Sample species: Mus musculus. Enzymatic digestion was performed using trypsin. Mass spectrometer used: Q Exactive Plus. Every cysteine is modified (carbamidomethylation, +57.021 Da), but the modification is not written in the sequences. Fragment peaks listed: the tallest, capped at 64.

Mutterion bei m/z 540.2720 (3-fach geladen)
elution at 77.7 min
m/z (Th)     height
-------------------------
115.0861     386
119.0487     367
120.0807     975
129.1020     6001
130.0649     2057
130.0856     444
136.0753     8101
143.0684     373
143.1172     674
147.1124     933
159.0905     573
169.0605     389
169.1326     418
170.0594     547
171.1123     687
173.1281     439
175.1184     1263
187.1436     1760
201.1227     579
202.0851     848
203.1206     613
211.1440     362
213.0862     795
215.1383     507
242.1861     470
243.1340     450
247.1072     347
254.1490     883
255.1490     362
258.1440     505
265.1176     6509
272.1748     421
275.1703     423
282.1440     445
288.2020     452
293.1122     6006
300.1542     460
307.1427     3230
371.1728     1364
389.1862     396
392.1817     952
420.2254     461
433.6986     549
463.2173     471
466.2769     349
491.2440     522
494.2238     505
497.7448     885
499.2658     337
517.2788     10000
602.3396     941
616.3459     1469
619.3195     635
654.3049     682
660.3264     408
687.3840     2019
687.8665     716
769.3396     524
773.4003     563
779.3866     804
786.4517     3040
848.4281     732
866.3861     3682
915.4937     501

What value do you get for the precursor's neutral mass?
Using (m/z − 1.00728) × 3, the mass is 1617.794 Da.

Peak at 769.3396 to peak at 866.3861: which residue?
Measured gap 97.0465 versus residue mass 97.0528: a match to proline (P).

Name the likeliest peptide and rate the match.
{"[Gln->pyro-Glu]-QGLETLKPDYSEQK": "99%"}

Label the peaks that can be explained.
mz,ion
129.1020,y1-H2O
130.0856,y1-NH3
136.0753,immonium Y
147.1124,y1
169.0605,b2
254.1490,a3
258.1440,y2-NH3
265.1176,b3-NH3
275.1703,y2
282.1440,b3
300.1542,internal GLE
433.6986,y7++
491.2440,y4
494.2238,b5-H2O
497.7448,y8++
654.3049,y5
660.3264,y11-H2O++
769.3396,y6
866.3861,y7

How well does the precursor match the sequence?
m/z (calc) = 540.2701; error = +3.4 ppm.

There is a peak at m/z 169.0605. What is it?
The signal at m/z 169.0605 corresponds to b2, namely the first 2 residues (QG), charge 1+.

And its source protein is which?
FMR1-interacting protein NUFIP2 (Nufip2, Q5F2E7), residues 256 to 269.

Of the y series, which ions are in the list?
y1, y2, y4, y5, y6, y7 and y8.